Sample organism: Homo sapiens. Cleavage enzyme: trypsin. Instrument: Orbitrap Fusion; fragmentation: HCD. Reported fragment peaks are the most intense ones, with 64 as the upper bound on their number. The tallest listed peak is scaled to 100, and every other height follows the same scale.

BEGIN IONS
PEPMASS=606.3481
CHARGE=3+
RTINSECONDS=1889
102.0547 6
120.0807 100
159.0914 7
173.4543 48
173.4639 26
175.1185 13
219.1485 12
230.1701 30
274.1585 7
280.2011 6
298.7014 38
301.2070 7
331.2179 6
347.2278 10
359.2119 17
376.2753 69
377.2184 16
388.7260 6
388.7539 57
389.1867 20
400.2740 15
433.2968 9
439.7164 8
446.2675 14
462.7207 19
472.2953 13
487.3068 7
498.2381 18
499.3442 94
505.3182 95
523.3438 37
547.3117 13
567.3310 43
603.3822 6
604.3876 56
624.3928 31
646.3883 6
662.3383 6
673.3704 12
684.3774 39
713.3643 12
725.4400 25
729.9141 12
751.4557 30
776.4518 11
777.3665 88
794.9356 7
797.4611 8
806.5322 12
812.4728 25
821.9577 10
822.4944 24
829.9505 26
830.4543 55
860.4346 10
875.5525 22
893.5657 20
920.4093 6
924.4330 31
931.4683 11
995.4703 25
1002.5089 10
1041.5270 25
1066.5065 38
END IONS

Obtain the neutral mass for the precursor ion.
Evaluating 3 × (m/z − 1.00728) gives 1816.022 Da.

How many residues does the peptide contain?
The peptide is 11 residues long.

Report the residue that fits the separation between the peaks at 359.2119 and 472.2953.
Peak-to-peak difference 113.0834; matches leucine or isoleucine (L/I), residue mass 113.0841.

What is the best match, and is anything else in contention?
{"(tmt)-ELPDLEDLMK(tmt)R": "99%"}

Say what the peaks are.
y4^2 (388.7539) | y7^2 (567.3310) | b4 (684.3774) | intact tag (230.1701) | b7 (1041.5270) | b1 (359.2119) | y5^2 (446.2675) | b2 (472.2953) | y1 (175.1185) | y10^2 (729.9141) | y9^2 (673.3704) | b10^2 (821.9577) | b5 (797.4611) | y3-NH3 (646.3883) | imm(E) (102.0547) | a1 (331.2179)
Another precursor seems to contribute: (tmt)-AVM(ox)DDFAAFVEK(tmt) (3+, m/z 606.32): y1 (376.2753) | b2 (400.2740) | y2 (505.3182) | b3 (547.3117) | y3 (604.3876) | b4 (662.3383) | y4 (751.4557) | b5 (777.3665) | y5 (822.4944) | b6 (924.4330) | b7 (995.4703) | b8 (1066.5065)